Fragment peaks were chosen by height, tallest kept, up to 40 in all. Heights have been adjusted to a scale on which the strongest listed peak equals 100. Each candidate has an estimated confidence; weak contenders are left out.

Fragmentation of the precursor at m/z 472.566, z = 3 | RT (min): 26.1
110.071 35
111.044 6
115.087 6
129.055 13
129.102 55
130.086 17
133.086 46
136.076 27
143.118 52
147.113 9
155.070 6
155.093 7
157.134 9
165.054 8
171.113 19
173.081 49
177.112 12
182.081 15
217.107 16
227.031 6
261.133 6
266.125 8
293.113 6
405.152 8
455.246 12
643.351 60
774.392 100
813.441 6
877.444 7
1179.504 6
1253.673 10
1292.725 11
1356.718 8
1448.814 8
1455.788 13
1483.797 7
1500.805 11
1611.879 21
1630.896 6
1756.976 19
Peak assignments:
182.081: y1+ +Y
266.125: b2+ +HQ
877.444: b7+
293.113: y2-NH3+
110.071: H immonium
136.076: Y immonium
Suggested sequence: HQMPRVQTQQY
ID confidence: 90%
Modifications: none
Formula: C60H94N20O18S
Intensity explained: 13%
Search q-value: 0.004
Protein: Protein transport protein Sec31A (SEC31A, O94979)
Location: 821-831
Taxon: Homo sapiens

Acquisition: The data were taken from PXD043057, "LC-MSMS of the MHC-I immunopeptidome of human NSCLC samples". The sample derives from Homo sapiens. Conditions of this sample: material: lung tumor tissue; clinical group: non-small cell lung carcinoma; extract: MHC class I immunoprecipitation (W6/32), eluted peptides. Undigested sample; no protease applied. The instrument in this experiment was orbitrap.